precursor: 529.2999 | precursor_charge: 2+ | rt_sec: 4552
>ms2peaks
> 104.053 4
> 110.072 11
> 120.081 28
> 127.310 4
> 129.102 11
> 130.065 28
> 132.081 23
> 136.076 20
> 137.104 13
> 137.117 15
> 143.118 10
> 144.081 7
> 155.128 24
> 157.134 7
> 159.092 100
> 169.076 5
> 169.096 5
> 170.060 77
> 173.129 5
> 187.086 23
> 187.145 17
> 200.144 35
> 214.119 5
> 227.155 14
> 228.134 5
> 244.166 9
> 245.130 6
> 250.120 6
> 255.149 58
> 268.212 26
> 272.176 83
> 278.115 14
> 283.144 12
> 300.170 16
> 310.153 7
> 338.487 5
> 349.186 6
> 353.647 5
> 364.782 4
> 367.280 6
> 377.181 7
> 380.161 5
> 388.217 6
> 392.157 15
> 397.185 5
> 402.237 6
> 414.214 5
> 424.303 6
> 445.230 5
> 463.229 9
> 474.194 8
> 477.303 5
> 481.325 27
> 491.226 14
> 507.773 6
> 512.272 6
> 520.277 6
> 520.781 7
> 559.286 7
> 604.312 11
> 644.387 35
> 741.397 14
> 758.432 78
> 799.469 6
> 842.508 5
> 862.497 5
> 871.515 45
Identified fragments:
155.128 y1 +K[Label:13C(6)15N(2)]
268.212 y2 +I
367.280 y3 +V
424.303 y4 +G
481.325 y5 +G
644.387 y6 +Y
758.432 y7 +N
871.515 y8 +L
300.170 b2 +WL
414.214 b3 +N
137.117 y1-H2O
397.185 b3-NH3
272.176 a2
214.119 internal GGV
228.134 internal LN
250.120 internal NY-CO
278.115 internal NY
377.181 internal YGGV
392.157 internal NYGG
136.076 Imm-Y
159.092 Imm-W
Possible identities:
1. WLNYGGVIK[Label:13C(6)15N(2)] | 0.99
Modified residues: a heavy SILAC label on K9
Error: +0.5 ppm
Explained intensity: 49%
Cleavages seen: 8 of 8
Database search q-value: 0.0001
Taxon: Homo sapiens
Observed mass: 1056.585 Da
Residues the ladder does not order: none

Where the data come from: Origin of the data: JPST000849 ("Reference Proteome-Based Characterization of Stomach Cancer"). Organism of origin: Homo sapiens. Sample conditions: strain: SNU-1; material: cells; health: stomach cancer; fraction: fraction 7. The enzyme used for digestion was trypsin. Instrument = Q Exactive; fragmentation = HCD.